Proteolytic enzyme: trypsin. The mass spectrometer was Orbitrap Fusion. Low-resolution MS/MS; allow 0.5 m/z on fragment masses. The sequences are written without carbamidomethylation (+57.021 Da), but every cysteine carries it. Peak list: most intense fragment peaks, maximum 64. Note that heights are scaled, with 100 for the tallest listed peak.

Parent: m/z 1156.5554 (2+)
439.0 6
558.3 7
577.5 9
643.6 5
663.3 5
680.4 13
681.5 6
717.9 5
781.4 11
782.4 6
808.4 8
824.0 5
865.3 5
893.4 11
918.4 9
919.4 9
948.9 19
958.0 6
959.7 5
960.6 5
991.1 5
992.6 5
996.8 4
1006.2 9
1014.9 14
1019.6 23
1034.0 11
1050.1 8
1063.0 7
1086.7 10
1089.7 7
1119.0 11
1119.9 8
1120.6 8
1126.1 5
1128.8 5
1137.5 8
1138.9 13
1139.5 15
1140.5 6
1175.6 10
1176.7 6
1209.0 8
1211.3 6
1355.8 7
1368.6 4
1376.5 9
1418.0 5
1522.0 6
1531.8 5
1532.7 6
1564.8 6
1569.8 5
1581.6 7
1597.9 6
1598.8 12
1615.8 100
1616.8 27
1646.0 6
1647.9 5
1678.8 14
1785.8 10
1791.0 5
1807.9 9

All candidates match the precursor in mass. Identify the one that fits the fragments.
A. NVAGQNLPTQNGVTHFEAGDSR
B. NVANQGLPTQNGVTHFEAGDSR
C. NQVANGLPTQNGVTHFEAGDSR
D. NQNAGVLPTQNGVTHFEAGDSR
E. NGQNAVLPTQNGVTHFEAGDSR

B, sequence NVANQGLPTQNGVTHFEAGDSR. Match counts for b and y ions: 15 for A, 17 for B, 15 for C, 13 for D and 13 for E.

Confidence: firm, 99%
Annotation: y15 (1615.8), y15 iso1 (1616.8), y9 (1019.6), b16 (1678.8), y19^2 (1014.9), b7-17 (680.4), y15-17 (1598.8), y17^2 (893.4), y7 (781.4), y11 (1175.6), y17 (1785.8), b17 (1807.9), y8 (918.4), y20^2 (1050.1), y15^2 (808.4), b11 (1137.5), b11-17 (1120.6), y7 iso1 (782.4), b7-17 iso1 (681.5), y15-18 (1597.9), b17-17 (1791.0), b15 (1531.8)